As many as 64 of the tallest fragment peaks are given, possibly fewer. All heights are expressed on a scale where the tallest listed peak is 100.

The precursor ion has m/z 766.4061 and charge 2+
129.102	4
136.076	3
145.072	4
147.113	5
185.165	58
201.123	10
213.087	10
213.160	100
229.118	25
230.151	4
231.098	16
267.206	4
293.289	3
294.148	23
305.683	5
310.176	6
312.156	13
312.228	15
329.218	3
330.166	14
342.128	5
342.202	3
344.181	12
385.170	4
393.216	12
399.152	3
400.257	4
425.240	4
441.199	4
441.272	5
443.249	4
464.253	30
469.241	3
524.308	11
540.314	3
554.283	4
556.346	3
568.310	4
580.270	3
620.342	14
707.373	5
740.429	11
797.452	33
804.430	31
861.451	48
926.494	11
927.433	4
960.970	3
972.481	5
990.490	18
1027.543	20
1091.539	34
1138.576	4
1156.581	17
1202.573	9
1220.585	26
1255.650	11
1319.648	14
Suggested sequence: VLVETEGP(ox)AGVAVM(ox)K
Estimated probability: 0.55
Matched peaks:
129.102	4 = y1-18
136.076	3 = none
145.072	4 = none
147.113	5 = y1
185.165	58 = a2
201.123	10 = int VE-28
213.087	10 = int ET-18
213.160	100 = b2
229.118	25 = int VE
230.151	4 = y2-64
231.098	16 = int ET
267.206	4 = none
293.289	3 = none
294.148	23 = y2
305.683	5 = none
310.176	6 = none
312.156	13 = int VET-18
312.228	15 = b3
329.218	3 = y3-64
330.166	14 = int VET
342.128	5 = none
342.202	3 = int LVE
344.181	12 = none
385.170	4 = none
393.216	12 = y3
399.152	3 = none
400.257	4 = y4-64
425.240	4 = none
441.199	4 = none
441.272	5 = b4
443.249	4 = int LVET
464.253	30 = y4
469.241	3 = none
524.308	11 = b5-18
540.314	3 = none
554.283	4 = none
556.346	3 = y6-64
568.310	4 = none
580.270	3 = none
620.342	14 = y6
707.373	5 = none
740.429	11 = y8-64
797.452	33 = y9-64
804.430	31 = y8
861.451	48 = y9
926.494	11 = y10-64
927.433	4 = none
960.970	3 = none
972.481	5 = y10-18
990.490	18 = y10
1027.543	20 = y11-64
1091.539	34 = y11
1138.576	4 = none
1156.581	17 = y12-64
1202.573	9 = y12-18
1220.585	26 = y12
1255.650	11 = y13-64
1319.648	14 = y13

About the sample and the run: Species sampled: Mus musculus. Experimental condition: strain: NIH3T3; material: cell lysate; extract: biotinylated 20(S)-hydroxycholesterol probe pulldown. Peptides were produced with trypsin as the protease. Fragmentation was carried out by HCD.